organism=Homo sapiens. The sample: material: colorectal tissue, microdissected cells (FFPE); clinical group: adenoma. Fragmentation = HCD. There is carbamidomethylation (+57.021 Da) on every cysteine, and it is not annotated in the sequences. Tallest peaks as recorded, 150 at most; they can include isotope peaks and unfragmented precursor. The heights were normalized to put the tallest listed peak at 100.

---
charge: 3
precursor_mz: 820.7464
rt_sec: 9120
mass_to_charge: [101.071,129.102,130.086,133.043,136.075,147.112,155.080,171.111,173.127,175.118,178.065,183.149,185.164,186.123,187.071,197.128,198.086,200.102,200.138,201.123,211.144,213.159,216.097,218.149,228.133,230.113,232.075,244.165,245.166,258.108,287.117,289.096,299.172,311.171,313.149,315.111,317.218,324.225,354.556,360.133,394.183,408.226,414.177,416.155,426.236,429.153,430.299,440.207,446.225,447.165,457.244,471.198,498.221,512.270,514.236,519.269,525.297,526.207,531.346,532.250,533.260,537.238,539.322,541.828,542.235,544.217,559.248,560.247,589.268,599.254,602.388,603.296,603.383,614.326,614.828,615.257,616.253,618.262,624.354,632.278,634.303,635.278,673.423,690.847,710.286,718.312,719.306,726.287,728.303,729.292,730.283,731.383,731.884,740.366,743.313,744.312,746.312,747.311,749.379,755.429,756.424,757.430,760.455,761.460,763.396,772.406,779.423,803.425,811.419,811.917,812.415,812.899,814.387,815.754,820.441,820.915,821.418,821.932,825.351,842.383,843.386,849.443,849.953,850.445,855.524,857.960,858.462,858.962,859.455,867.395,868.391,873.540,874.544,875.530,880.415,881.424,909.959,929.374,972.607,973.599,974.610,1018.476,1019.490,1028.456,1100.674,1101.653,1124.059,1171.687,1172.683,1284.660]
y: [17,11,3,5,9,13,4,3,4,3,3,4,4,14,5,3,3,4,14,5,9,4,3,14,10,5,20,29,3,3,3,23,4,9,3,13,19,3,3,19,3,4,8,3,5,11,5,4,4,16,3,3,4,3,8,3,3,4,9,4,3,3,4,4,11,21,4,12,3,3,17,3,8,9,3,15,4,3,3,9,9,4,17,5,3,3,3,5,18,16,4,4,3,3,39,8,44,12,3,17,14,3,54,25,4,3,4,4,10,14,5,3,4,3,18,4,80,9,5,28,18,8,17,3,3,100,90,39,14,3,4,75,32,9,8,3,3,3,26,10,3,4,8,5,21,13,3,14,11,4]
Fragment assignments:
- y1 +K, 147.112
- y2 +A, 218.149
- y3 +V, 317.218
- y4 +I, 430.299
- y5 +T, 531.346
- y6 +A, 602.388
- y7 +A, 673.423
- y8 +S, 760.455
- y9 +L, 873.540
- y10 +V, 972.607
- y11 +Q, 1100.674
- y17(2+), 857.960
- b2 +AC, 232.075
- b3 +Q, 360.133
- b4 +S, 447.165
- b5 +L, 560.247
- b7 +GE, 746.312
- y1-H2O, 129.102
- y1-NH3, 130.086
- y2-H2O, 200.138
- y2-NH3, 201.123
- y9-H2O, 855.524
- y11-H2O(2+), 541.828
- y15-NH3(2+), 772.406
- y17-NH3(2+), 849.443
- b4-H2O, 429.153
- b5-H2O, 542.235
- b6-H2O, 599.254
- b7-H2O, 728.303
- b7-NH3, 729.292
- b8-H2O, 825.351
- a5, 532.250
- a7, 718.312
- int(PG), 155.080
- int(LG), 171.111
- int(VL-CO), 185.164
- int(GE), 187.071
- int(QS-H2O), 198.086
- int(QA), 200.102
- int(VL), 213.159
- int(QS), 216.097
- int(QV), 228.133
- int(TQ), 230.113
- int(CQ), 289.096
- int(AQV), 299.172
- int(PGC), 315.111
- int(PGCTQ), 544.217
- int(PGCTQA), 615.257
- immonium Q, 101.071
- immonium C(cam), 133.043
- b7 13C, 747.311
- y8 13C, 761.460
- y17(2+) 13C, 858.462
- y17(2+) 13C2, 858.962
- y9 13C, 874.544
Peptide candidates:
* ACQSLGEPGCTQAQVLSAATIVAK [99%]
Modifications: only the fixed ones | Intensity explained: 57% | Cleavages seen: 16 of 23 | Species: Homo sapiens | Order not fixed by the main ion series: A1-C2, G6-E7, P8-A13